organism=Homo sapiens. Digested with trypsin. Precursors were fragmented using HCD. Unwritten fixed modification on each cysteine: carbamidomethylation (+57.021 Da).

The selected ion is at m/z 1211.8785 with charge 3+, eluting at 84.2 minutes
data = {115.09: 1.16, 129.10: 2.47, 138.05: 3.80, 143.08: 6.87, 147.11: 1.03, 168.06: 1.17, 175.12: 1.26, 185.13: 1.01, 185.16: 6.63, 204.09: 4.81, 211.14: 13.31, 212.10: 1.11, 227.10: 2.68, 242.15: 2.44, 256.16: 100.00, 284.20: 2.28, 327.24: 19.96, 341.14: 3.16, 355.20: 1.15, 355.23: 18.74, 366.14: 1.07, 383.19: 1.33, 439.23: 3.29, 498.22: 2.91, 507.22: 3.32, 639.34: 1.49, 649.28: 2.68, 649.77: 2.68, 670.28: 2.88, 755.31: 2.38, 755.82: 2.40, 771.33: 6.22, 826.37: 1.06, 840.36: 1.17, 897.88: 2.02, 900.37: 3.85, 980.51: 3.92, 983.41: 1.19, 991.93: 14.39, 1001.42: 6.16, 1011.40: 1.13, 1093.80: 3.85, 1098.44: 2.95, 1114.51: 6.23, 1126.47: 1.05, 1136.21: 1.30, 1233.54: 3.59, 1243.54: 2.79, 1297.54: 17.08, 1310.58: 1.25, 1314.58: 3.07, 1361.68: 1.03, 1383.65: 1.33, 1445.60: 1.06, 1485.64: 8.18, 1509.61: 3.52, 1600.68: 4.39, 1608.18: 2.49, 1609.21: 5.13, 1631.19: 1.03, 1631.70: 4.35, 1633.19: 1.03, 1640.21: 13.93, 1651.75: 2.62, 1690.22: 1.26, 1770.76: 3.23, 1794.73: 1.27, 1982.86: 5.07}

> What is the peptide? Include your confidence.
AALVPNEERPM[Oxidation]GTGPDPDGLDGNAELTETYCAEK (99%)

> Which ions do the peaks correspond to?
a2 115.09 | y1-H2O 129.10 | b2 143.08 | y1 147.11 | int. AL 185.13 | int. PN 212.10 | b3 256.16 | int. ALV 284.20 | a4 327.24 | int. PNE 341.14 | b4 355.23 | int. PDGL 383.19 | int. PDGLD 498.22 | y4 507.22 | y11-NH3++ 649.28 | y11-NH3++ isotope 649.77 | y5 670.28 | y6 771.33 | y7 900.37 | b9 980.51 | y8-H2O 983.41 | y18++ 991.93 | y8 1001.42 | y9 1114.51 | y21++ 1126.47 | y10 1243.54 | y11 1314.58 | y13 1485.64 | y14 1600.68 | y30-H2O++ 1631.19 | y30-NH3++ 1631.70 | y30++ 1640.21 | b16 1651.75 | y18 1982.86

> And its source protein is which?
Fibroblast growth factor-binding protein 3 (FGFBP3, Q8TAT2), residues 211 to 244.